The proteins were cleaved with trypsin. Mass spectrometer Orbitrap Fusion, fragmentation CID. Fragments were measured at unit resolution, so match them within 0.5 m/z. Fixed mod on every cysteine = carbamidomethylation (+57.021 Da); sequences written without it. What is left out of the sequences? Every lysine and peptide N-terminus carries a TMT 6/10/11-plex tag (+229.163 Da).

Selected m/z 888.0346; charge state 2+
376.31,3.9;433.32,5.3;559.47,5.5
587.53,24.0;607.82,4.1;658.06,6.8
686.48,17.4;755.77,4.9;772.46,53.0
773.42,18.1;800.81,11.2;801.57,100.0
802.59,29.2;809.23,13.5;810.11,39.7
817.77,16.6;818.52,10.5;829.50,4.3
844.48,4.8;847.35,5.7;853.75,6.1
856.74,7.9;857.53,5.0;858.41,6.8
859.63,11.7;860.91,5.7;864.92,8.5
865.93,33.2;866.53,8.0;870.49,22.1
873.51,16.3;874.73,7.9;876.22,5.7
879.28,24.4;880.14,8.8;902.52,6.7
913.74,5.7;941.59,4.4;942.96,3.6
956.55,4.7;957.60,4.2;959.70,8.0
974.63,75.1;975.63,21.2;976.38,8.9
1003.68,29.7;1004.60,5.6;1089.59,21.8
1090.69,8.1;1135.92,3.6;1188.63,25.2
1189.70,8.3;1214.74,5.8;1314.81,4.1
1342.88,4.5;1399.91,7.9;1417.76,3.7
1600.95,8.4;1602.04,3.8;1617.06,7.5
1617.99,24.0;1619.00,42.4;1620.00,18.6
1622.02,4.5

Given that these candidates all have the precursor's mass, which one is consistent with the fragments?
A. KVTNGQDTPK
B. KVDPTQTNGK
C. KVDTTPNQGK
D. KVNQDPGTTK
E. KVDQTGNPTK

The answer is C.

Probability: 99%
Interpreted peaks: 376.31 y1, 433.32 y2, 559.47 a1, 587.53 b1, 686.48 b2, 772.46 y5, 773.42 y5 iso1, 801.57 b3, 802.59 b3 iso1, 873.51 y6, 879.28 precursor-18^2, 902.52 b4, 956.55 y7-18, 974.63 y7, 975.63 y7 iso1, 1003.68 b5, 1004.60 b5 iso1, 1089.59 y8, 1090.69 y8 iso1, 1188.63 y9, 1189.70 y9 iso1, 1214.74 b7, 1314.81 a8, 1342.88 b8, 1399.91 b9